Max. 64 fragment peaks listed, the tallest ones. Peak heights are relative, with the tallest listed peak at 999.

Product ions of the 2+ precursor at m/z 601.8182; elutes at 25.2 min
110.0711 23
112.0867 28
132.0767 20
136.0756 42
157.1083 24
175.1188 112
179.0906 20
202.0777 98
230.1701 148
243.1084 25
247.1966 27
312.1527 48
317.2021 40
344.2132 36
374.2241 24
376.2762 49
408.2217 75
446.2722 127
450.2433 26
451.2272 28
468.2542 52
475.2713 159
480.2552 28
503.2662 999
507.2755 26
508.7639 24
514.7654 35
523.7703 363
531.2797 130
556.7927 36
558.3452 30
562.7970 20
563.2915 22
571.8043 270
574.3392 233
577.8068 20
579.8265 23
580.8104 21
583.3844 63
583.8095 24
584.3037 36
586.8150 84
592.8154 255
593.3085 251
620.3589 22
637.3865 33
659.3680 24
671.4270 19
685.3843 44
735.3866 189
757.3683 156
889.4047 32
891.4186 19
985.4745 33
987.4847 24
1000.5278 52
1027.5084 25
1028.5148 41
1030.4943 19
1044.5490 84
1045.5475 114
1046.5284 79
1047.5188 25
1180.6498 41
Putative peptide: [+229.1629]-NYIDIASR + a sodium ion in place of a proton (+21.982 Da) (site open), 0.35
Fragment assignments: imm R-17 at 112.0867, imm Y at 136.0756, y1-18 at 157.1083, y1 at 175.1188, whole tag at 230.1701, b1 at 344.2132, y4 at 446.2722, b2 at 507.2755, precursor-18^2+ at 592.8154, precursor-17^2+ at 593.3085, b3 at 620.3589, b4 at 757.3683, a7 at 1000.5278, b7 at 1028.5148

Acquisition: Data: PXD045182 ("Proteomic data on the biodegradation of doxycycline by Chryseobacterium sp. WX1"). The sample material stems from Chryseobacterium sp. P567. The proteins were cleaved with trypsin. The measurements used Orbitrap Exploris 480 as the mass spectrometer and HCD for fragmentation.